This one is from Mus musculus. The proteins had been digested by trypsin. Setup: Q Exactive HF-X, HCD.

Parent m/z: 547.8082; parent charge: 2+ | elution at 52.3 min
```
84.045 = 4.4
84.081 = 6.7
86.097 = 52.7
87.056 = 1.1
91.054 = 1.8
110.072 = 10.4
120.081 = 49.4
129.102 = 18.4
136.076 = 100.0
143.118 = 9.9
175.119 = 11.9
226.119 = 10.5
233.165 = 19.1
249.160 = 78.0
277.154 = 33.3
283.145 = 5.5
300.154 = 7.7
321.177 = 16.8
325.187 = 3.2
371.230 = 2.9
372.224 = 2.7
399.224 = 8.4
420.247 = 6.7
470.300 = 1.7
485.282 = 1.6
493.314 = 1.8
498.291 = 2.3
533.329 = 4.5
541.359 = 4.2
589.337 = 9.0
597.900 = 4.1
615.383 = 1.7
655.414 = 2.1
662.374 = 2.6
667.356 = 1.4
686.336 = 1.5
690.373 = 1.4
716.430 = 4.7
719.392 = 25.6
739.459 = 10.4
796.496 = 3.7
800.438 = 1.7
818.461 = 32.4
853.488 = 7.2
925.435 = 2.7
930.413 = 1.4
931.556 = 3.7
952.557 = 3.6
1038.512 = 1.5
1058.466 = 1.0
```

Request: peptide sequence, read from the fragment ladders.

A precursor at m/z 547.8082 with charge 2+ means a neutral mass of 1093.602 Da.

The y series is read from the C-terminus and starts from water plus a proton (19.018):
y 321.177: +302.159 = a gap that this step does not resolve
y 420.247: +99.070 = V
y 533.329: +113.082 = L/I
y 662.374: +129.045 = E
y 719.392: +57.018 = G
y 818.461: +99.069 = V
y 931.556: +113.095 = L/I
MH+ minus the last y ion: 163.05 = Y

These singly charged ions give only part of the sequence: YLVGELV{302.159}. L is written for L/I.

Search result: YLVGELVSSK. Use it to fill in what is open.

302.159 Da is SSK, whose residues add up to 302.159.
Whole peptide: calculated 1093.602 Da, measured 1093.602.

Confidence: 99%
Annotated peaks: 84.045 imm E-H2O, 84.081 imm K-NH3, 86.097 imm L/I, 129.102 y1-H2O+, 136.076 imm Y, 249.160 a2+, 277.154 b2+, 300.154 int GEL, 321.177 y3+, 399.224 int LVGE, 420.247 y4+, 533.329 y5+, 662.374 y6+, 719.392 y7+, 818.461 y8+, 931.556 y9+